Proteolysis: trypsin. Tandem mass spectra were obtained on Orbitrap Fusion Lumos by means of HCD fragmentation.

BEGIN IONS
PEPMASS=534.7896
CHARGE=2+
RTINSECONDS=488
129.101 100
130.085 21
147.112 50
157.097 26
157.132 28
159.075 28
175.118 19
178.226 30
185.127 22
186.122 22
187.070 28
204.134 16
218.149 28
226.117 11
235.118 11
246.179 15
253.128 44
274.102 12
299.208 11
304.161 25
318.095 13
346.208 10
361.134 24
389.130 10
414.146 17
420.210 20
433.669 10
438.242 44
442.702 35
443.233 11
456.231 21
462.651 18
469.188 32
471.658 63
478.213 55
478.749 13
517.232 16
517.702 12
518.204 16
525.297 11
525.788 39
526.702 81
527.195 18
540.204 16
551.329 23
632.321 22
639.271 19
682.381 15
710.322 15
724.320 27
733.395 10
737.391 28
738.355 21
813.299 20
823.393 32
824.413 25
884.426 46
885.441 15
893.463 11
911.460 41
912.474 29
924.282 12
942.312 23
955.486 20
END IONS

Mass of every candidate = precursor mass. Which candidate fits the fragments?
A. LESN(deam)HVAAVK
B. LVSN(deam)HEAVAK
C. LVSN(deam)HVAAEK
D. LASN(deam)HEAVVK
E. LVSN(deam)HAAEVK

D, i.e. LASN(deam)HEAVVK. Per candidate, the matched b and y ions number 4 for A, 3 for B, 2 for C, 7 for D and 4 for E.

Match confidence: 95%
Explained peaks:
- y1-H2O+, 129.101
- y1-NH3+, 130.085
- y1+, 147.112
- a2+, 157.132
- b2+, 185.127
- y2+, 246.179
- y6+, 682.381
- b7+, 724.320
- b8+, 823.393
- y9+, 955.486